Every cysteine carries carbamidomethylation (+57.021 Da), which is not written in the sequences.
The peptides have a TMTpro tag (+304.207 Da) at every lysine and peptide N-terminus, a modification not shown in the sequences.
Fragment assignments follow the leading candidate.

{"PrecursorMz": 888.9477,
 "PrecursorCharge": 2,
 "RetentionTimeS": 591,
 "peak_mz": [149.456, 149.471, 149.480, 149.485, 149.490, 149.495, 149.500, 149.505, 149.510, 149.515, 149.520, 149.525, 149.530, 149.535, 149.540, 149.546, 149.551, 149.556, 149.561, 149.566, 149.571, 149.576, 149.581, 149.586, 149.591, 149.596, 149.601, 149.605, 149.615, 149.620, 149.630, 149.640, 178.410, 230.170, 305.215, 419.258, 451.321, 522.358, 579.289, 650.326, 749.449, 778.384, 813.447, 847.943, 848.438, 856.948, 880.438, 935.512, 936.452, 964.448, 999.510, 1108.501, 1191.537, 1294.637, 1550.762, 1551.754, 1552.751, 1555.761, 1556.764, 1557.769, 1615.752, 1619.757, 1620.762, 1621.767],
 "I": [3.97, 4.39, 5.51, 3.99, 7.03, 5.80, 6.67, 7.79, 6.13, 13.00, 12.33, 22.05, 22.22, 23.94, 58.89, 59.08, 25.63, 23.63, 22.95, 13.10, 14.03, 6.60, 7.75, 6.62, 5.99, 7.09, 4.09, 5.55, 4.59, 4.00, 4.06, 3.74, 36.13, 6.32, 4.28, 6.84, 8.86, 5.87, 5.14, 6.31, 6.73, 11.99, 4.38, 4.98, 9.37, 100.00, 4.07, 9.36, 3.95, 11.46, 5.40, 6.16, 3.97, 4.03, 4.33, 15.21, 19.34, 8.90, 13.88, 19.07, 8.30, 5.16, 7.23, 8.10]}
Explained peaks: 305.215 = tag ion | 419.258 = b1 | 451.321 = y1 | 522.358 = y2 | 579.289 = b2 | 650.326 = b3 | 749.449 = y5-CH4SO | 778.384 = b4 | 813.447 = y5 | 856.948 = precursor-CH4SO²⁺ | 880.438 = precursor-NH3²⁺ | 935.512 = y7-CH4SO | 936.452 = a6 | 964.448 = b6 | 999.510 = y7 | 1108.501 = b8 | 1191.537 = b9-CH4SO | 1294.637 = y10-CH4SO
Hits:
  NCAQGEGSM[+15.9949]AK (very likely, 90%)
Mods: oxidation on M9 | Formula: C59[13C]14H123N17[15N]4O25S2 | Calculated mass: 1775.8791 Da | Explained intensity: 26% | Bond coverage: 8 of 10 | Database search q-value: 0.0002 | Organism: Homo sapiens | Precursor neutral mass: 1775.881 Da

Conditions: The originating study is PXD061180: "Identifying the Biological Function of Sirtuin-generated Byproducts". The origin of the sample is Homo sapiens. Conditions of this sample: strain: HCT116; material: cell lysate; extract: soluble fraction after 48-58 °C heat gradient; multiplexed treatments: water control, O-acetyl-ADP-ribose, ADP-ribose, nicotinamide, NAD, AMP (1 mM each). Peptides were generated by digestion with trypsin. How were the spectra acquired? On Orbitrap Fusion Lumos, using HCD.